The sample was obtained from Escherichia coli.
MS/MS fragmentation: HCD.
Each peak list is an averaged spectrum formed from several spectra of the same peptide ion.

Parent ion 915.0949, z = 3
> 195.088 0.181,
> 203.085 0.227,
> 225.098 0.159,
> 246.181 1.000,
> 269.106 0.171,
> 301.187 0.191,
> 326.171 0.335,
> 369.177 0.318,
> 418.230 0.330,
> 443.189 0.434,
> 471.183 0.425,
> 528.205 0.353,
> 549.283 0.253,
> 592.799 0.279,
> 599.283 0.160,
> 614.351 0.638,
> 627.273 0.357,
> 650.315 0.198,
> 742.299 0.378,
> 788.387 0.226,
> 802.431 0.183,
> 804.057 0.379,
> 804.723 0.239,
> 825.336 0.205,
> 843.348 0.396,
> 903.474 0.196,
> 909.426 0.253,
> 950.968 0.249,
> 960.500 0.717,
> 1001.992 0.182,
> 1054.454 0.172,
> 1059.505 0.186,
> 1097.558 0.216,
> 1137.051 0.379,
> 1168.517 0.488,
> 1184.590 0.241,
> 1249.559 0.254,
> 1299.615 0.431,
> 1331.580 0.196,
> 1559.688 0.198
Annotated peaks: 246.181 = y2 | 418.230 = y4 | 614.351 = y6 | 802.431 = y8 | 903.474 = y9 | 960.500 = y10 | 1097.558 = y11 | 549.283 = y11^2+ | 1184.590 = y12 | 592.799 = y12^2+ | 1299.615 = y13 | 650.315 = y13^2+ | 788.387 = y15^2+ | 950.968 = y18^2+ | 1137.051 = y22^2+ | 804.057 = y23^3+ | 203.085 = b2 | 471.183 = b4 | 528.205 = b5 | 627.273 = b6 | 742.299 = b7 | 843.348 = b8 | 1168.517 = b11 | 1331.580 = b12 | 1559.688 = b14 | 1249.559 = b24^2+ | 825.336 = b8-H2O | 443.189 = a4 | 599.283 = a6 | 909.426 = precursor-NH3^3+ | 195.088 = int. HG | 225.098 = int. SH | 269.106 = int. MH | 326.171 = int. PID | 369.177 = int. PVGD
Candidate: MAMHGVDTPIDYLN[Deamidated]SHGTSTPVGDVK (confident, 99%)
Calculated mass: 2742.2629 Da | Matched intensity: 92% | Cleavages seen: 18 of 25 | Species: Escherichia coli | Order not shown by the fragments: M1-A2, P9-D11, S19-T20, P21-V22, G23-D24, V25-K26